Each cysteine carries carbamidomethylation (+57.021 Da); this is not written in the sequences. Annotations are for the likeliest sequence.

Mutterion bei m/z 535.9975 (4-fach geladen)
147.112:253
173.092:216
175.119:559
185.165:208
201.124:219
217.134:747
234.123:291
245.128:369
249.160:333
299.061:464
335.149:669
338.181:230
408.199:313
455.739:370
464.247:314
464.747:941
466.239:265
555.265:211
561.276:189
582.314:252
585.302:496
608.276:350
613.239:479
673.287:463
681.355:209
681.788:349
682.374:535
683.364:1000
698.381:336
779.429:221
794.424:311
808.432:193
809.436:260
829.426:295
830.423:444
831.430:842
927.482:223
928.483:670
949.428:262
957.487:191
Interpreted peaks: 175.119 [y1], 335.149 [y2], 613.239 [y4], 408.199 [b4], 555.265 [b5], 561.276 [b10^2+]
Candidate peptides: {"HGNVFLTSHQYPFYDCR": "strong, 90%"}
Modifications: only the fixed ones; Chemical formula: C97H133N27O27S; Cleavages seen: 6 of 16; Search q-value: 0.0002; Protein match: Plexin-B2 (Plxnb2, A6K7K6); Location: 602-618; Neutral mass: 2139.961 Da

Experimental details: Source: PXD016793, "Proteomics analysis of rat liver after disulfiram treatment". Material from Rattus norvegicus was analysed. Liver homogenized in sodium deoxycholate buffer, reduced/alkylated (TCEP, chloroacetamide), trypsin digested, SDB-RPS StageTip cleanup; nanoLC C18 120 min gradient, Q Exactive HF-X DDA top20 HCD positive mode; MaxQuant LFQ. Experimental condition: strain: Sprague-Dawley; material: liver; treatment: none (standard diet alone); dose: 0 mg/kg body weight; medium: standard diet; time: 12 weeks. The digest was prepared with trypsin. Fragmentation mode: HCD.